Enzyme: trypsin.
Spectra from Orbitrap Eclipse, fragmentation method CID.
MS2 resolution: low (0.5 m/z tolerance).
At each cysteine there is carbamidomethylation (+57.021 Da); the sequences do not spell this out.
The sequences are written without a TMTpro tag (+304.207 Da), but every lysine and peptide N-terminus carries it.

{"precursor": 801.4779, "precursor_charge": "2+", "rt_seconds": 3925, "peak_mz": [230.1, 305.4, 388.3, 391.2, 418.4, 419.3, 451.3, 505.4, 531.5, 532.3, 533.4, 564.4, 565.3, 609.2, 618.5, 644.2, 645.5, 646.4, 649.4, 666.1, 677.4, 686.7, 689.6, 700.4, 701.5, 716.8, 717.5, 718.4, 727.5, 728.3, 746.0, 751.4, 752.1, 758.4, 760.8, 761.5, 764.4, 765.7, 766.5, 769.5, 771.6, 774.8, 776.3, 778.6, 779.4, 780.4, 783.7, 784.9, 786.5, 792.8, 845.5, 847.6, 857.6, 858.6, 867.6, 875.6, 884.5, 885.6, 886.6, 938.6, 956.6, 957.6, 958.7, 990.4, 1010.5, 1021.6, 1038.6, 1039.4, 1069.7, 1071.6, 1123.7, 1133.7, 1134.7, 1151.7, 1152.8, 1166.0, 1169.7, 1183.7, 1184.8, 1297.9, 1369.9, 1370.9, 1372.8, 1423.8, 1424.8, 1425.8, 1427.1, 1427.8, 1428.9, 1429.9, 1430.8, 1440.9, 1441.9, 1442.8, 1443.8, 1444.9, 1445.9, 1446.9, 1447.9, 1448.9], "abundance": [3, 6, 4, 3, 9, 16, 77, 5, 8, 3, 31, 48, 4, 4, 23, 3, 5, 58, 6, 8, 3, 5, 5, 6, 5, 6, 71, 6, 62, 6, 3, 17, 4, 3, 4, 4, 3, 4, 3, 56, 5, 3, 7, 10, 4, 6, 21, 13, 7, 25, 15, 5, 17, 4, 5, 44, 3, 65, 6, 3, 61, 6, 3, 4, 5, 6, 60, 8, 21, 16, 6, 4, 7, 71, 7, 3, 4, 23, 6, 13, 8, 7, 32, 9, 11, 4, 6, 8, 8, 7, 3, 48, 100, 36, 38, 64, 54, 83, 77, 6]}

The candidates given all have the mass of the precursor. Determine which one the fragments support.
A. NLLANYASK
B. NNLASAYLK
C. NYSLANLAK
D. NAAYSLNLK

The answer is NNLASAYLK, option B. Matched ions (b and y): 10 for A, 14 for B, 4 for C and 6 for D.

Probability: 0.99
Matched peaks: b1 at 419.3, y1 at 451.3, a2 at 505.4, b2 at 533.4, y2 at 564.4, y2 iso1 at 565.3, a3 at 618.5, b3 at 646.4, b4-NH3 at 700.4, b4 at 717.5, b4 iso1 at 718.4, y3 at 727.5, y3 iso1 at 728.3, b5-H2O at 786.5, prec-H2O++ at 792.8, a6 at 847.6, b6-H2O at 857.6, y5-H2O at 867.6, b6 at 875.6, y5 at 885.6, y5 iso1 at 886.6, y6-H2O at 938.6, y6 at 956.6, y6 iso1 at 957.6, b7-NH3 at 1021.6, b7 at 1038.6, y7 at 1069.7, a8 at 1123.7, b8-H2O at 1133.7, b8-NH3 at 1134.7, b8 at 1151.7, b8 iso1 at 1152.8, y8 at 1183.7, y8 iso1 at 1184.8